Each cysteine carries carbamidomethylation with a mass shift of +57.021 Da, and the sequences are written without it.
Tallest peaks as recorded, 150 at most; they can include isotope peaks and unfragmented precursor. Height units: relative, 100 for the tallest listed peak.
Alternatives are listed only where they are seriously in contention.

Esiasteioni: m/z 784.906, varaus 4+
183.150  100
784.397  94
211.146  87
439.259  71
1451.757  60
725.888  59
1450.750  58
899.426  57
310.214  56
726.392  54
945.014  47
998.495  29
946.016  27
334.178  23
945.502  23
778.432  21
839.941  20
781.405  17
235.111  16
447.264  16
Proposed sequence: YAVICQENGLVPIVEPEILVDGSHDIQK via the M+1 peak
Posterior probability: 0.90
PTMs: only the fixed ones; Molecular formula: C139H223N35O45S; Calculated mass: 3134.5958 Da; Explained intensity: 82%; Observed mass: 3135.595 Da (M+1 peak)
Peak labels:
| m/z | ion |
|---|---|
| 183.150 | internal-PI-CO |
| 211.146 | internal-PI |
| 235.111 | b2 |
| 310.214 | internal-LVP |
| 334.178 | b3 |
| 439.259 | internal-PIVE |
| 447.264 | b4 |
| 725.888 | y13^2+ |
| 726.392 | y13^2+ isotope |
| 781.405 | y14-H2O^2+ |
| 839.941 | y15^2+ |
| 899.426 | y8 |
| 945.014 | y17^2+ |
| 998.495 | y9 |
| 1450.750 | y13 |
| 1451.757 | y13 isotope |

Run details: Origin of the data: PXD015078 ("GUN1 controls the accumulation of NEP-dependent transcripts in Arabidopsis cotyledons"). The sample derives from Arabidopsis thaliana. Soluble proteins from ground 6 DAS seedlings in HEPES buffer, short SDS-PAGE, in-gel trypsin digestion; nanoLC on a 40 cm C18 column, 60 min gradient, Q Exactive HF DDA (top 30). The sample: strain: Col-0; genotype: wild type; material: seedlings (cotyledons); treatment: lincomycin; time: 6 days after sowing; extract: soluble protein fraction. Proteolysis: trypsin.